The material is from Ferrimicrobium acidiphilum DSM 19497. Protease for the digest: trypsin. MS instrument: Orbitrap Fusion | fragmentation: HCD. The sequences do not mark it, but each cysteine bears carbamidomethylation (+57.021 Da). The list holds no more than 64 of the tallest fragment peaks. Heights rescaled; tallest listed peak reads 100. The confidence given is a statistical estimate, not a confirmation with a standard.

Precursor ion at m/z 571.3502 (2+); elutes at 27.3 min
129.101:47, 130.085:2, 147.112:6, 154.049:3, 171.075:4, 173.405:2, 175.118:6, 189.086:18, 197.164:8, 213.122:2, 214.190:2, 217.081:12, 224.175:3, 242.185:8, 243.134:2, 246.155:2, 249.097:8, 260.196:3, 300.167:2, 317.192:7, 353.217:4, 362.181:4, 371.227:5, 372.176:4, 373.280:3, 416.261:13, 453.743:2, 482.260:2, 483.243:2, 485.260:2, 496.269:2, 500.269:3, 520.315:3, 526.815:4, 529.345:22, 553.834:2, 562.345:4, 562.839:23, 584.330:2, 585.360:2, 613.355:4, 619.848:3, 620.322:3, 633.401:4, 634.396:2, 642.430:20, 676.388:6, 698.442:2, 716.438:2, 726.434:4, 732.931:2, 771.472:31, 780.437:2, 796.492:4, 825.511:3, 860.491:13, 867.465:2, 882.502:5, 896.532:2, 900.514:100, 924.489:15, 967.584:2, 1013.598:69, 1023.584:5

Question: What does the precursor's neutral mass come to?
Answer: Using (m/z − 1.00728) × 2, the mass is 1140.686 Da.

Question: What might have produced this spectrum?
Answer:
1. KLEELLVAAR, probability 0.99

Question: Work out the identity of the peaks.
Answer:
  175.118 y_1
  214.190 a_2
  224.175 b_2-H2O
  242.185 b_2
  243.134 internal-LE
  246.155 y_2
  300.167 y_3-NH3
  317.192 y_3
  353.217 b_3-H2O
  371.227 b_3
  372.176 internal-LEE
  416.261 y_4
  482.260 b_4-H2O
  483.243 b_4-NH3
  485.260 internal-LEEL
  500.269 b_4
  529.345 y_5
  562.345 prec-H2O 2+
  562.839 prec-NH3 2+
  585.360 a_5
  613.355 b_5
  642.430 y_6
  698.442 a_6
  726.434 b_6
  771.472 y_7
  825.511 b_7
  882.502 y_8-H2O
  896.532 b_8
  900.514 y_8
  967.584 b_9
  1013.598 y_9
Probably mixed in: SEGSM[Oxidation]LM[Oxidation]LLK, 2+, precursor 570.79. Ions: y_1 147.112, b_2 217.081, y_2 260.196, y_3 373.280, y_4 520.315, y_5 633.401, y_6 780.437, y_7 867.465, y_8 924.489